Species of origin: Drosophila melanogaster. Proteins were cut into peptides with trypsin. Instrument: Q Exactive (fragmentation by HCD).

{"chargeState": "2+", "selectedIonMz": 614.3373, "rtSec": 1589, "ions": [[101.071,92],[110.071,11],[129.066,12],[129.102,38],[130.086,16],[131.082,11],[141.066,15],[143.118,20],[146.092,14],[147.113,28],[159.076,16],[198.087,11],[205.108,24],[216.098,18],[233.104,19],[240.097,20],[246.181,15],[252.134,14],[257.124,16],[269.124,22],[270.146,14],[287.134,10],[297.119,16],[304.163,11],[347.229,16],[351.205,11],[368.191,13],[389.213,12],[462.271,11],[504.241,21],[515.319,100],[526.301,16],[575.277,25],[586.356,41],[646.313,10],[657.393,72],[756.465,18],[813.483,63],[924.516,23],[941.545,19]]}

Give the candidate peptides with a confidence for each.
ASQQGVAAPATVK
How sure: firm
Competing matches: -

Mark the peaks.
147.113,y(1)
246.181,y(2)
347.229,y(3)
515.319,y(5)
586.356,y(6)
657.393,y(7)
756.465,y(8)
813.483,y(9)
941.545,y(10)
159.076,b(2)
287.134,b(3)
129.102,y(1)-H2O
130.086,y(1)-NH3
924.516,y(10)-NH3
462.271,y(10)-H2O²⁺
526.301,y(11)-H2O²⁺
141.066,b(2)-H2O
269.124,b(3)-H2O
131.082,a(2)
198.087,internal SQ-H2O
216.098,internal SQ
252.134,internal PAT-H2O
257.124,internal QQ
270.146,internal PAT
101.071,immonium Q

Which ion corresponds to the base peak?
That's y(5) at m/z 515.319, in other words the last 5 residues (PATVK), charge 1+.

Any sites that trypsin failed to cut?
None present.